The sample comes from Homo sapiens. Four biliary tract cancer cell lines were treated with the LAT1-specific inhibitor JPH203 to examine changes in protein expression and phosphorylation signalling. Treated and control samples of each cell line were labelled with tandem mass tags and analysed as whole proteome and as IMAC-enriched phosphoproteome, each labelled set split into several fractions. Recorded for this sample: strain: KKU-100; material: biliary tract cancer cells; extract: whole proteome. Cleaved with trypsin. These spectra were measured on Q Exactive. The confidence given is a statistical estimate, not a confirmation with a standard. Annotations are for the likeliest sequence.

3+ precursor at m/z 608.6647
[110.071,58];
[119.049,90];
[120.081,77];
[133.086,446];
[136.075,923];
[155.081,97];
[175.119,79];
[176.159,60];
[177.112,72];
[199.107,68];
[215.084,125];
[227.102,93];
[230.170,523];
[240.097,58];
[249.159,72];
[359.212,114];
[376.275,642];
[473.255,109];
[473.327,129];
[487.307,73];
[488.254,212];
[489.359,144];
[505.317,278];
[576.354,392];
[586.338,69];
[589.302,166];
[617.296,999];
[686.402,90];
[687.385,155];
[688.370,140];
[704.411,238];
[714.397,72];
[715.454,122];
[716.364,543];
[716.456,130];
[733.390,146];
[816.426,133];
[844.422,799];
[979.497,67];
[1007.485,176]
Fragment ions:
y1 +K(+229.16): 376.275
y2 +E: 505.317
y3 +A: 576.354
y4 +Q: 704.411
y10++: 733.390
b1 +(+229.16)-E: 359.212
b2 +E: 488.254
b3 +E: 617.296
b4 +V: 716.364
b5 +Q: 844.422
b6 +Y: 1007.485
y2-H2O: 487.307
y4-H2O: 686.402
y4-NH3: 687.385
a3: 589.302
a4: 688.370
a5: 816.426
a6: 979.497
imm(Y): 136.075
whole tag: 230.170
Proposed sequence: (+229.16)-EEEVQYIQAEK(+229.16)
Certainty: 99%
Not ruled out: -
Chemical formula: C75[13C]8H132N16[15N]2O27
Theoretical neutral mass: 1822.9718 Da
Matched intensity: 76%
Species: Homo sapiens